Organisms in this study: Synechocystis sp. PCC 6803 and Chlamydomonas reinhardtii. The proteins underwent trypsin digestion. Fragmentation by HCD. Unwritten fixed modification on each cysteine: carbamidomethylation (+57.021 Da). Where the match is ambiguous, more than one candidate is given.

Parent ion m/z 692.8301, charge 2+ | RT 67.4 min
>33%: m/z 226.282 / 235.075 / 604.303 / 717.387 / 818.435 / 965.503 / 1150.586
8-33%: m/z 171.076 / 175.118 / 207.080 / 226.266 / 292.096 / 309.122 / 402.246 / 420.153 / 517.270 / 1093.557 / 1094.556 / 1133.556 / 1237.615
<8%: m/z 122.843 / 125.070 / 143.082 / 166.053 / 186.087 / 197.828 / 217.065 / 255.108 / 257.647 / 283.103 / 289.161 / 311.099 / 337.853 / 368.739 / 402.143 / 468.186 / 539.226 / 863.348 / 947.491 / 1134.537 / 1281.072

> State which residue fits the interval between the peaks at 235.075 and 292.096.
The observed gap, 57.021, agrees with the residue mass of glycine (G), 57.021.

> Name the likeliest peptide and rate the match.
M(+15.99)SGQFTISDLNR
Assignment confidence: very high
Alternatives: n/a

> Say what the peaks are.
175.118 (y1) | 289.161 (y2) | 402.246 (y3) | 517.270 (y4) | 604.303 (y5) | 717.387 (y6) | 818.435 (y7) | 965.503 (y8) | 1093.557 (y9) | 1150.586 (y10) | 1237.615 (y11) | 235.075 (b2) | 292.096 (b3) | 420.153 (b4) | 947.491 (y8-18) | 1133.556 (y10-17) | 171.076 (b2-64) | 217.065 (b2-18) | 402.143 (b4-18) | 207.080 (a2) | 186.087 (GQ internal) | 1094.556 (y9 13C)

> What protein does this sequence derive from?
DNA-directed RNA polymerase subunit beta' C-terminal section (rpoC1B, Q8HUH0, Chlamydomonas reinhardtii), residues 1 to 12 (shared; other genes: 1).